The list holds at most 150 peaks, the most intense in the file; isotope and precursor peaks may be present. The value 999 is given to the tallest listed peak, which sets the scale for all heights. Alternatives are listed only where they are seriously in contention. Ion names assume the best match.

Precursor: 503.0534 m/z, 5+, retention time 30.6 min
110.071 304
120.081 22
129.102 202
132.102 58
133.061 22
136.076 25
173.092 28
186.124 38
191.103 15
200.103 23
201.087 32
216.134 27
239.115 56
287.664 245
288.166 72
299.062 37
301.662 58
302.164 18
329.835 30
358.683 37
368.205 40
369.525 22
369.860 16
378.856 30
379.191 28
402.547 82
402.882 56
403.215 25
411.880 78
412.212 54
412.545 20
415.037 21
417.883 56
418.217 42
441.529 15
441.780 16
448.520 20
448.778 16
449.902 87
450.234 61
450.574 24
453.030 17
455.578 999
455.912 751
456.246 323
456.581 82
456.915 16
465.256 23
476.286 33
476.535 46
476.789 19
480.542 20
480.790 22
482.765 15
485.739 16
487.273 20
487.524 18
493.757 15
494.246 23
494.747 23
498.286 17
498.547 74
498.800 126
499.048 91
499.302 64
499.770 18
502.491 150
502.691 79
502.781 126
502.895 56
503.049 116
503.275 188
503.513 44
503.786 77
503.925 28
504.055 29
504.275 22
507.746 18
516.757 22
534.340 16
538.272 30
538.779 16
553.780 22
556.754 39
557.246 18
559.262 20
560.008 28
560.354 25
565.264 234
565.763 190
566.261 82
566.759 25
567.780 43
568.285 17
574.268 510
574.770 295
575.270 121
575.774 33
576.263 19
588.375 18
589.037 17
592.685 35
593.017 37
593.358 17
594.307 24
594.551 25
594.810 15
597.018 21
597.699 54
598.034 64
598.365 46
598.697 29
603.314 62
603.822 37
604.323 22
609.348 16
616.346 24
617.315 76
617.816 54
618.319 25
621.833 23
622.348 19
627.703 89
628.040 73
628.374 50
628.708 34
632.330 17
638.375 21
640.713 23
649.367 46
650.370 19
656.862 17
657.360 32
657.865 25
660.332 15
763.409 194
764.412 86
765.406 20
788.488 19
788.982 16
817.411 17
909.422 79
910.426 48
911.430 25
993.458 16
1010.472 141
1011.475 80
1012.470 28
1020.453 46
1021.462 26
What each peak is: 132.102 y1 | 534.340 y4 | 649.367 y5 | 763.409 y6 | 455.578 y11+++ | 239.115 b2 | 817.411 b6 | 516.757 b8++ | 574.268 b9++ | 507.746 b8-H2O++ | 565.264 b9-H2O++ | 216.134 int(KS) | 368.205 int(PRN) | 465.256 int(PRNP) | 110.071 imm. H | 120.081 imm. F | 136.076 imm. Y | 455.912 y11+++ isotope | 456.246 y11+++ 2nd isotope | 456.581 y11+++ 3rd isotope | 565.763 b9-H2O++ isotope | 566.261 b9-H2O++ 2nd isotope | 566.759 b9-H2O++ 3rd isotope | 574.770 b9++ isotope | 575.270 b9++ 2nd isotope | 575.774 b9++ 3rd isotope | 650.370 y5 isotope | 764.412 y6 isotope
Interpretation: HTMRYKSQDPRNPHNDRFVL [fairly high]
Molecular formula: C108H167N37O31S; Calculated mass: 2510.2349 Da; Precursor mass error: -1.7 ppm; Share of listed intensity explained: 47%; Bond coverage: 8 of 19; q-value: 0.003; Source protein: Transketolase (TKT, P29401); Protein positions: 54-73; Protein's organism: Homo sapiens; Precursor neutral mass: 2510.231 Da; Order not shown by the fragments: H1-T2, M3-K6, S7-Q8, P10-H14, R17-V19

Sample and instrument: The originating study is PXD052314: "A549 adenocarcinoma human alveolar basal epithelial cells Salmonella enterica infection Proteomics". The study covers Escherichia coli and Homo sapiens. The peptides went into the measurement without being digested by a protease. Fragmentation by HCD; spectra measured on Orbitrap Exploris 480.